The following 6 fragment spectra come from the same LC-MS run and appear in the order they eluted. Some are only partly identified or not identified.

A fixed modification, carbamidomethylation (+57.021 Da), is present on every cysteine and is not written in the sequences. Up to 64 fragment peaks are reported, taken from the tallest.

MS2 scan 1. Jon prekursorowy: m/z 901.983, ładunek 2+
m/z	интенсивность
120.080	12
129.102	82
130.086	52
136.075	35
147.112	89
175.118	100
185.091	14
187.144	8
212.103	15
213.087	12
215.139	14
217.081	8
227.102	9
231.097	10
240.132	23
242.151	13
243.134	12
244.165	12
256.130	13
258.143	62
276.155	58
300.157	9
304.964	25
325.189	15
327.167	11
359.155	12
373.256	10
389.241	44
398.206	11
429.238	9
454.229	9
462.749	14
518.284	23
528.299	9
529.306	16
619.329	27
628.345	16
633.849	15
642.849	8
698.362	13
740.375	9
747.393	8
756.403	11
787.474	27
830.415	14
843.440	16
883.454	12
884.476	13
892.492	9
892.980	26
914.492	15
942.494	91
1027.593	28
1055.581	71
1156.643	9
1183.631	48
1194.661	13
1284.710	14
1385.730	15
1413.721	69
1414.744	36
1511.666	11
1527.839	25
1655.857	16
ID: RTQLEQSVLQTELEK as its M+1 isotope - 0.99
Annotation: b(8) = 942.494; y(1) = 147.112; y(1)-H2O = 129.102; b(9) = 1055.581; b(12) = 1413.721; y(2)-H2O = 258.143; y(2) = 276.155; y(1)-NH3 = 130.086; b(10) = 1183.631; y(3) = 389.241; a(9) = 1027.593; y(5) = 619.329; precursor-NH3++ = 892.980; y(4) = 518.284; b(7) = 843.440; b(14) = 1655.857; b(5) = 628.345; a(12) = 1385.730; b(11)-H2O++ = 633.849; b(8)-H2O++ = 462.749; int LE-CO = 215.139; b(11) = 1284.710; b(12)-H2O++ = 698.362; int QL = 242.151; int LE = 243.134; int TE-H2O = 213.087; int QTE = 359.155; b(6) = 756.403; int TE = 231.097; precursor-H2O++ = 892.492; y(10)-H2O = 1156.643; b(9)++ = 528.299; y(6) = 747.393; b(11)++ = 642.849

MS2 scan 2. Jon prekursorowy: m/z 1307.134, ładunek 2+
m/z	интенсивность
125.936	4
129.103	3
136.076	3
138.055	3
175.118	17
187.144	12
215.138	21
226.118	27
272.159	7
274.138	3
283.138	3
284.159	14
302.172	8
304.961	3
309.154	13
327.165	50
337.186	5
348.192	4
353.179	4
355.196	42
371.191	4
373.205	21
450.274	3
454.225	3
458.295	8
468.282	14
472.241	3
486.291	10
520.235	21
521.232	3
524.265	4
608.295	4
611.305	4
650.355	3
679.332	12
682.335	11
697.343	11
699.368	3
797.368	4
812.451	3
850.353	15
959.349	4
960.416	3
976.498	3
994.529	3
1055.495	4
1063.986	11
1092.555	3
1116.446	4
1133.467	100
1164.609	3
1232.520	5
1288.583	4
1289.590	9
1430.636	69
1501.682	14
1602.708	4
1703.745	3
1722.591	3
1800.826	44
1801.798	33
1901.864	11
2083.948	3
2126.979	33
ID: TLSALPQTPTTAPTVPGEGSADTEDR as its M+1 isotope - 0.99
Annotation: y(11) = 1133.467; y(14) = 1430.636; int PQT = 327.165; y(18) = 1800.826; b(4)-H2O = 355.196; y(21) = 2126.979; int PQ = 226.118; y(4) = 520.235; b(4) = 373.205; b(2) = 215.138; y(1) = 175.118; y(8) = 850.353; y(15) = 1501.682; b(3)-H2O = 284.159; b(5)-H2O = 468.282; int PQT-H2O = 309.154; a(2) = 187.144; y(19) = 1901.864; y(21)++ = 1063.986; b(5) = 486.291; b(3) = 302.172; a(5) = 458.295; int LSA = 272.159; y(12) = 1232.520; y(16) = 1602.708; int PTTA = 371.191; y(11)-NH3 = 1116.446; y(17) = 1703.745; b(8) = 812.451; b(12)-H2O = 1164.609; int TTA = 274.138

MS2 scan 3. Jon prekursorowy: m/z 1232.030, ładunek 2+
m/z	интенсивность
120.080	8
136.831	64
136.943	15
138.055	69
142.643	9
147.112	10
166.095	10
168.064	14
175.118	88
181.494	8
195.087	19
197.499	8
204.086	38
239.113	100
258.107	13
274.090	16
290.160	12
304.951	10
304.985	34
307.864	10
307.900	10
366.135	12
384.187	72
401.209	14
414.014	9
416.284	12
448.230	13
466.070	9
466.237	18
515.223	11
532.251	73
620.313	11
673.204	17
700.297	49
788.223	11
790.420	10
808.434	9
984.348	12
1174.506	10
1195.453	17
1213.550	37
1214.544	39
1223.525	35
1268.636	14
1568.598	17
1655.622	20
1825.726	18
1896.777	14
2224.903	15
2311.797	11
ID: HTLNTAGISSSQAPNPVDDESWD, carrying a sodium ion in place of a proton (+21.982 Da) at an undetermined site - 0.40
Annotation: b(2) = 239.113; int SQAP = 384.187; precursor-NH3++ = 1223.525; y(15) = 1655.622; b(4) = 466.237; y(17) = 1825.726; y(5) = 673.204; y(10) = 1195.453; y(14) = 1568.598; y(21) = 2224.903; y(18) = 1896.777; b(13) = 1268.636; b(4)-H2O = 448.230; y(8) = 984.348; y(6) = 788.223; b(6)-H2O = 620.313; b(8)-H2O = 790.420; b(8) = 808.434

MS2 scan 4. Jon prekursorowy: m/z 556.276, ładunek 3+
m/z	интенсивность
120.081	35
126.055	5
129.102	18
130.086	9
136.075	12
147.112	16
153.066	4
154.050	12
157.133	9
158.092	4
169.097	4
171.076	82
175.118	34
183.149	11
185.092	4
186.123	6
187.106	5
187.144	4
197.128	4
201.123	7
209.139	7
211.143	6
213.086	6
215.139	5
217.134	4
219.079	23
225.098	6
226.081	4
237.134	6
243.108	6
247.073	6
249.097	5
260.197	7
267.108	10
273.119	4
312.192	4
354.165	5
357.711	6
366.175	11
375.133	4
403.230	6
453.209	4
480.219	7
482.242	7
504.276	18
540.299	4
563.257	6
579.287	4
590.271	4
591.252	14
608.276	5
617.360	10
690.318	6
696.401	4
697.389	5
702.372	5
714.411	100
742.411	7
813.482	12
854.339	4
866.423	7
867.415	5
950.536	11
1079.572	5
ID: N[Deamidated]MQNVEHVPLTLDR - 0.98
Annotation: y(6) = 714.411; y(1) = 175.118; a(2) = 219.079; y(4) = 504.276; y(7) = 813.482; int VEH = 366.175; y(8) = 950.536; y(5) = 617.360; int NVEH = 480.219; b(2) = 247.073; y(6)++ = 357.711; y(3) = 403.230; y(12)-NH3++ = 702.372; y(6)-NH3 = 697.389; y(9) = 1079.572; y(9)++ = 540.299; int PLT = 312.192; y(1)-NH3 = 158.092; b(3) = 375.133; b(7) = 854.339; y(2)-NH3 = 273.119; y(6)-H2O = 696.401

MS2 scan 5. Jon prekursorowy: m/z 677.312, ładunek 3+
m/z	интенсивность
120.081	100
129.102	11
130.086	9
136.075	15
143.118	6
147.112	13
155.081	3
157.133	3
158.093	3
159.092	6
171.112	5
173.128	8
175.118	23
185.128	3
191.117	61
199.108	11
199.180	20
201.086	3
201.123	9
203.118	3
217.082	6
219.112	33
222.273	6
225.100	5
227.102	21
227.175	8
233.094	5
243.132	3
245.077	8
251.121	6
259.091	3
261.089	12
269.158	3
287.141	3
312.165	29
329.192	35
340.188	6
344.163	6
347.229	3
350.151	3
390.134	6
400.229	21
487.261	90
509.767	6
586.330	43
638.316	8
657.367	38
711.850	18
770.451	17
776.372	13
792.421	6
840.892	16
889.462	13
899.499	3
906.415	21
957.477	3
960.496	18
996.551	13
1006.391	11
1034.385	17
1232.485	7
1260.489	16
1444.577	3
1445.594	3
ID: AFMEEFGAEPELAVSAPGR, carrying a sodium ion in place of a proton (+21.982 Da) at an undetermined site - 0.90
Annotation: imm F = 120.081; y(5) = 487.261; a(2) = 191.117; y(6) = 586.330; y(7) = 657.367; y(3) = 329.192; b(2) = 219.112; y(3)-NH3 = 312.165; y(1) = 175.118; y(17)++ = 906.415; y(4) = 400.229; int PE = 227.102; y(14)++ = 711.850; b(9) = 1034.385; y(8) = 770.451; b(11) = 1260.489; y(16)++ = 840.892; y(10) = 996.551; y(15)++ = 776.372; int ME = 261.089; int PE-CO = 199.108; a(9) = 1006.391; y(13)++ = 638.316; a(11) = 1232.485; int AV-CO = 143.118; int PEL = 340.188; int MEE = 390.134; int AV = 171.112; int ME-CO = 233.094; int LA = 185.128; int LA-CO = 157.133; y(1)-NH3 = 158.093; int EL = 243.132; y(9) = 899.499; b(3) = 350.151; int PG = 155.081; int EE = 259.091

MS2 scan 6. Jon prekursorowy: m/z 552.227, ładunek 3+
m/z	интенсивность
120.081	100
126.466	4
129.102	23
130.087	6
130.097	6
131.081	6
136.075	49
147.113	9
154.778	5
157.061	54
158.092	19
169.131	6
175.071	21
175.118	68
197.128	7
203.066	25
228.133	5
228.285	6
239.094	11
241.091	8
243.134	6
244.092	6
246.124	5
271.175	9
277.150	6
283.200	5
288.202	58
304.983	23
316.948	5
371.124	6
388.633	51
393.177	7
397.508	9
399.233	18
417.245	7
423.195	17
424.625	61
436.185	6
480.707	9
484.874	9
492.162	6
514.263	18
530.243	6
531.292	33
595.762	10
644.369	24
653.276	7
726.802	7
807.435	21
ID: SDFDMVDYLNELR with a calcium ion in place of two protons (+37.947 Da) (unlocalised) - 0.90
Annotation: imm F = 120.081; y(1) = 175.118; y(2) = 288.202; imm Y = 136.075; y(4) = 531.292; b(2) = 203.066; y(5) = 644.369; a(2) = 175.071; y(6) = 807.435; y(1)-NH3 = 158.092; y(3)-H2O = 399.233; y(4)-NH3 = 514.263; y(9)++ = 595.762; y(11)+++ = 484.874; y(7)++ = 480.707; y(2)-NH3 = 271.175; y(11)++ = 726.802; y(3) = 417.245; y(10)++ = 653.276; int NE = 244.092; y(8)++ = 530.243; int EL = 243.134; int LN = 228.133

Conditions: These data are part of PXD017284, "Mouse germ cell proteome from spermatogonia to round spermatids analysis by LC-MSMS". Origin (species): Mus musculus. Proteomic profiling of mouse male germ cells isolated at nine sub-stages of spermatogenesis, from spermatogonia through meiosis to round spermatids. Each sample's peptides were split into five high-pH fractions and each fraction was analysed three times. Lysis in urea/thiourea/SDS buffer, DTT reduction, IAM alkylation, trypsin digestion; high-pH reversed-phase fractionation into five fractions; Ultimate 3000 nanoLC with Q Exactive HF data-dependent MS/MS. Sample details: material: male germ cells; fraction: fraction 1. Protease for the digest: trypsin. Recorded with HCD fragmentation (instrument: Q Exactive HF).